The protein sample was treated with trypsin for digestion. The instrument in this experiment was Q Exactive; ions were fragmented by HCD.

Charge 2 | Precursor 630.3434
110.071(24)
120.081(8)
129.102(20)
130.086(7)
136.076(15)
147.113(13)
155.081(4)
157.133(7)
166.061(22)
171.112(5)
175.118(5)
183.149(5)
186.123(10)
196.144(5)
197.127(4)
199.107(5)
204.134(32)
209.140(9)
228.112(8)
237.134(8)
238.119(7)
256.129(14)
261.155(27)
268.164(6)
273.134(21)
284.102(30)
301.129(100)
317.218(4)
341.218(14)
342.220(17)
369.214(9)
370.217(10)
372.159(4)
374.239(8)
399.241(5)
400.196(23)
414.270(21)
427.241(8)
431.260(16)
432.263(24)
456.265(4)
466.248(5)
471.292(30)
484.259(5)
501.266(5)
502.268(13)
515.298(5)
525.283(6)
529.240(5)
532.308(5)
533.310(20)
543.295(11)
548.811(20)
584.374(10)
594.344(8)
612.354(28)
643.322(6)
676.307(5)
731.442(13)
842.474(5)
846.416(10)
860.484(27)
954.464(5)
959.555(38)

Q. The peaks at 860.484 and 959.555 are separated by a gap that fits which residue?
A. A gap of 99.071 fits valine (V), residue mass 99.068.

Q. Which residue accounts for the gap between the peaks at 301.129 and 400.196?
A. The observed gap, 99.067, agrees with the residue mass of valine (V), 99.068.

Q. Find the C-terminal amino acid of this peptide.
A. Lysine, K.

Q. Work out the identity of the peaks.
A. 147.11 -> y1 | 204.13 -> y2 | 317.22 -> y3 | 414.27 -> y4 | 471.29 -> y5 | 584.37 -> y6 | 731.44 -> y7 | 860.48 -> y8 | 959.56 -> y9 | 548.81 -> y10++ | 301.13 -> b2 | 400.20 -> b3 | 529.24 -> b4 | 676.31 -> b5 | 846.42 -> b7 | 129.10 -> y1-H2O | 130.09 -> y1-NH3 | 186.12 -> y2-H2O | 842.47 -> y8-H2O | 273.13 -> a2 | 155.08 -> int GP | 171.11 -> int LG | 209.14 -> int HV-CO | 237.13 -> int HV | 268.16 -> int LGP | 110.07 -> imm. H | 120.08 -> imm. F | 136.08 -> imm. Y

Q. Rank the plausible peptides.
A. {"YHVEFLGPLGK": "99%"}

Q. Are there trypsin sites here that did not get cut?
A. Zero.